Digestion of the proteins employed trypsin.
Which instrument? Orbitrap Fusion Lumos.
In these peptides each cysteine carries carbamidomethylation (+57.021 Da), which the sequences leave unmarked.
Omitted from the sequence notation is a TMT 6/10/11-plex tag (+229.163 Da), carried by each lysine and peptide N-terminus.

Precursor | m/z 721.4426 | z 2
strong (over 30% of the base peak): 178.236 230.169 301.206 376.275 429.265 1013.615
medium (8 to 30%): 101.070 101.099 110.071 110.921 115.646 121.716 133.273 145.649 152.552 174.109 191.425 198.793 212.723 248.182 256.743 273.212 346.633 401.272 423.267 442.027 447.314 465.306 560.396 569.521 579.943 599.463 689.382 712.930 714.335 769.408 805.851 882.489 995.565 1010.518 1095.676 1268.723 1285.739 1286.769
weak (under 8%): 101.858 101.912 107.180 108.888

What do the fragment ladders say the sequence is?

The precursor sits at m/z 721.4426 with charge 2+, so the neutral mass is 1440.871 Da.

y series (read from the C-terminus; start 19.018, water plus a proton):
y1 376.275: +357.257 = K(+229.16)
y2 447.314: +71.039 = A
y3 560.396: +113.082 = L/I
y 1013.615: +453.219 = an unread stretch
From: last y ion; to: whole peptide (MH+); difference: 428.26 = a gap (could be A + Q, after taking off the terminal +229.16, in either order)

From a start of one proton (1.007), the b ions read from the N-terminal end:
b1 301.206: +300.199 = A with the terminal +229.16
b2 429.265: +128.059 = Q
b 769.408: +340.143 = an unread stretch
b 882.489: +113.081 = L/I
b 995.565: +113.076 = L/I
Whole peptide (MH+, less water) minus the last b ion: 428.30 = a gap (could be A + K(+229.16), in either order)

Combined: AQ[340.143 Da]LLAK. These steps give only the mass of each gap. L is written for L/I.

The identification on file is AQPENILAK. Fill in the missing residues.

PEN weighs 340.138, for the gap of 340.143.
Calculated mass 1440.871 Da; observed 1440.871 Da.

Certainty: 99%
Interpreted peaks: 376.275 = y1; 447.314 = y2; 560.396 = y3; 1013.615 = y7; 301.206 = b1; 429.265 = b2; 769.408 = b5; 882.489 = b6; 995.565 = b7; 273.212 = a1; 401.272 = a2; 712.930 = parent-NH3^2+; 101.070 = immonium Q; 230.169 = cleaved tag